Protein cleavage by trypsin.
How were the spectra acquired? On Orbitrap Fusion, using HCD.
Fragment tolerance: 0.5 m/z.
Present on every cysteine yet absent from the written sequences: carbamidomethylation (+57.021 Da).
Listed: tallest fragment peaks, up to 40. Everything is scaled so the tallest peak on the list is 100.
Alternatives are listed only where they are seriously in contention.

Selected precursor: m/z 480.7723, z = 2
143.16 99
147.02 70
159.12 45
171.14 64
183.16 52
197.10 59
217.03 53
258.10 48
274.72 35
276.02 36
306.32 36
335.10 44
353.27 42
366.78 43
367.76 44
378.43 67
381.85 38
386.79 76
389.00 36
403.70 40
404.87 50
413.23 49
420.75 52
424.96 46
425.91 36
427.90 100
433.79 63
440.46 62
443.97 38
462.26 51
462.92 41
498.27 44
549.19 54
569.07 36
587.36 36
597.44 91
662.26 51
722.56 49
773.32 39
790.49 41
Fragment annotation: 143.16 [a2], 147.02 [y1], 171.14 [b2], 276.02 [y2], 662.26 [y5], 790.49 [y6]
First choice: GLKEKEEK, 99%
Formula: C41H73N11O15
Calculated mass: 959.5288 Da
Share of listed intensity explained: 18%
Bond coverage: 4 of 7
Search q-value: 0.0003
Residues the ladder does not order: G1-L2, E4-E6